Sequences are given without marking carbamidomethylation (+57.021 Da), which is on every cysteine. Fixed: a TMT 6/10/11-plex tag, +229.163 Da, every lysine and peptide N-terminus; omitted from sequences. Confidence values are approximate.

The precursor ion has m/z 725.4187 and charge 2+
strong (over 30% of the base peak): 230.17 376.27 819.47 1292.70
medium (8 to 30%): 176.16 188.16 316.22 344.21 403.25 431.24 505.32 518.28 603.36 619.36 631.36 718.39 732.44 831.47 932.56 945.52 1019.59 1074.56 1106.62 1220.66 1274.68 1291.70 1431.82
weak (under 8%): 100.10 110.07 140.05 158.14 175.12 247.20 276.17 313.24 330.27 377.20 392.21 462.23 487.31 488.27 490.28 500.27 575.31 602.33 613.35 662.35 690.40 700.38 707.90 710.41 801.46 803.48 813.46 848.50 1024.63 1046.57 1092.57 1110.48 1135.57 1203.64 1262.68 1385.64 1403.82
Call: NSSISLNEK [very strong, 99%]
Molecular formula: C56[13C]8H110N14[15N]2O21 | Monoisotopic mass: 1448.8241 Da | Cleavages seen: 8 of 8 | Source protein: Uncharacterized protein (NEMVEDRAFT_v1g114899, A7SE54) | Taxon: Nematostella vectensis | Measured neutral mass: 1448.823 Da
Interpreted peaks: 230.17 intact tag; 316.22 a1; 344.21 b1; 376.27 y1; 403.25 a2; 431.24 b2; 487.31 y2-18; 490.28 a3; 500.27 b3-18; 505.32 y2; 518.28 b3; 602.33 y3-17; 603.36 a4; 613.35 b4-18; 619.36 y3; 631.36 b4; 690.40 a5; 700.38 b5-18; 718.39 b5; 732.44 y4; 801.46 y5-18; 803.48 a6; 813.46 b6-18; 819.47 y5; 831.47 b6; 932.56 y6; 945.52 b7; 1019.59 y7; 1046.57 a8; 1074.56 b8; 1106.62 y8

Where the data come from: Organism: Nematostella vectensis. Sample details: material: decellularized mesoglea (extracellular matrix). The proteins were cleaved with trypsin. Instrument used: Q Exactive.